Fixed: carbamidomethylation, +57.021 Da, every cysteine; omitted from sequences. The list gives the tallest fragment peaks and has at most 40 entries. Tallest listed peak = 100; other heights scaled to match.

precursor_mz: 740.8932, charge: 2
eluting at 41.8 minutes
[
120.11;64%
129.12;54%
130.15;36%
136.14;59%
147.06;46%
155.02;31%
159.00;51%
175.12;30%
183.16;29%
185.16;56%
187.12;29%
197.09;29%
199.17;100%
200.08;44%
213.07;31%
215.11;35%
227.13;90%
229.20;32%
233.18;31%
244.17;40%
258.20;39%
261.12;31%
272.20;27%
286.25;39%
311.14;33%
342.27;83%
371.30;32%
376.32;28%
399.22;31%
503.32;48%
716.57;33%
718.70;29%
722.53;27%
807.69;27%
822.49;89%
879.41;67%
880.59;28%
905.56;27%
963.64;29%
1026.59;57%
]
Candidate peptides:
  LLDLFYNVNNQK	99%
Modified residues: none; Theoretical neutral mass: 1479.7722 Da; Cleavages seen: 7 of 11; Measured neutral mass: 1479.772 Da
Fragment ions:
Imm-F 120.11
y1-H2O 129.12
Imm-Y 136.14
y1 147.06
a2 199.17
b2 227.13
b3 342.27
y3-H2O 371.30
y4 503.32
y6 716.57
y7 879.41
y7 isotope 880.59
y8 1026.59

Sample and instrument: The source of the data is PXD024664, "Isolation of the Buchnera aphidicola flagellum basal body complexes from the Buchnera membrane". organism=Buchnera aphidicola str. APS (Acyrthosiphon pisum). Buchnera cells isolated from pea aphids, lysed (lysozyme, EDTA, Triton, DNase), pH 10, 5000g spins, 30,000g pellet in TET buffer; SDS-PAGE bands excised; C18 nanoLC-MS/MS on Orbitrap Fusion, HCD; SEQUEST/Proteome Discoverer. Recorded for this sample: strain: APS (symbiont of Acyrthosiphon pisum); material: Buchnera cells isolated from pea aphids; host: Acyrthosiphon pisum line LSR1, 4th instar. The protease used was trypsin. Spectra were acquired on Orbitrap Fusion. The fragment scans are low resolution (about ±0.5 m/z).